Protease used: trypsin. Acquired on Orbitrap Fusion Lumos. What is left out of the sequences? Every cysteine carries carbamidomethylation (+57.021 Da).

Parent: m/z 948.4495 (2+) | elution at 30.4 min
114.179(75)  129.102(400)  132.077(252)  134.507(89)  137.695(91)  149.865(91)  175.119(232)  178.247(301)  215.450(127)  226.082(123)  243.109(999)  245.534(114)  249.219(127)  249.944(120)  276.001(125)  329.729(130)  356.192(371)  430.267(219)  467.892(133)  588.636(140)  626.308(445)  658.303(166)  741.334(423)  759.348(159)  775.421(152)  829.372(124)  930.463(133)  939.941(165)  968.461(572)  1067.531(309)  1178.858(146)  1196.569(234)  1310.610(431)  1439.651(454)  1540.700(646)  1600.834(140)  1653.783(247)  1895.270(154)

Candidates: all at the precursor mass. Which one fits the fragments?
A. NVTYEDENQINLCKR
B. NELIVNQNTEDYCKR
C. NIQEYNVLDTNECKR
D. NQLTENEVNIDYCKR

D

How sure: 0.99
Ion assignments:
| m/z | ion |
|---|---|
| 175.119 | y1 |
| 226.082 | b2-NH3 |
| 243.109 | b2 |
| 356.192 | b3 |
| 626.308 | y4 |
| 741.334 | y5 |
| 829.372 | b7 |
| 939.941 | prec-NH3(2+) |
| 968.461 | y7 |
| 1067.531 | y8 |
| 1196.569 | y9 |
| 1310.610 | y10 |
| 1439.651 | y11 |
| 1540.700 | y12 |
| 1653.783 | y13 |